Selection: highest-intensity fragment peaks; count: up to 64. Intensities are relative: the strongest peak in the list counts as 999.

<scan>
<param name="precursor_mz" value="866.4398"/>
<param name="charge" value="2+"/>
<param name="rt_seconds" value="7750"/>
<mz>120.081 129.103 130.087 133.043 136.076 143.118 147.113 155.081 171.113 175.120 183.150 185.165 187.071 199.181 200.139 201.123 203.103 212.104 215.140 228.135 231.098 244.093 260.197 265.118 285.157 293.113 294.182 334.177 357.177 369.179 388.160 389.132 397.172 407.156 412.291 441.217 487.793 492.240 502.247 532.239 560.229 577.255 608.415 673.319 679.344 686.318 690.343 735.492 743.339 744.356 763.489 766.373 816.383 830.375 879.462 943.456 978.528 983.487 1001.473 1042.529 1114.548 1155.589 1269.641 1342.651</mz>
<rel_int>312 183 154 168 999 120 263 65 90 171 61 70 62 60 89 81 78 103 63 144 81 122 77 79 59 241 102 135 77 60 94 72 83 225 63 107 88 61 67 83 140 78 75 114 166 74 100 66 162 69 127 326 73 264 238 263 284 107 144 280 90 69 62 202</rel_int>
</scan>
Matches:
#1 GLYENIVLSGGSTM(+15.99)FK (99%)
Modifications: oxidation on M14
Chemical formula: C77H122N18O25S
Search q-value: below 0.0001
From protein: Actin-related protein 3 (arx-1, Q9N4I0)
Protein positions: 321-336
Protein's organism: Caenorhabditis elegans
Stretches of unproven order: G1-L2, G11-T13
What each peak is:
- 147.11: y1
- 294.18: y2
- 441.22: y3
- 686.32: y6
- 743.34: y7
- 830.38: y8
- 943.46: y9
- 1042.53: y10
- 1269.64: y12
- 171.11: b2
- 334.18: b3
- 577.26: b5
- 690.34: b6
- 129.10: y1-H2O
- 130.09: y1-NH3
- 679.34: y7-CH4SO
- 766.37: y8-CH4SO
- 879.46: y9-CH4SO
- 978.53: y10-CH4SO
- 560.23: b5-NH3
- 673.32: b6-NH3
- 143.12: a2
- 200.14: internal-NI-CO
- 201.12: internal-LS
- 228.14: internal-NI
- 244.09: internal-EN
- 265.12: internal-YE-CO
- 293.11: internal-YE
- 357.18: internal-ENI
- 407.16: internal-YEN
- 120.08: immonium F
- 136.08: immonium Y

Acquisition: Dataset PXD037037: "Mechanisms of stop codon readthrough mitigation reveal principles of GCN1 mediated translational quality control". The study covers Caenorhabditis elegans and Homo sapiens. The digestion used trypsin. Fragmentation was carried out by HCD, with Q Exactive HF as the instrument.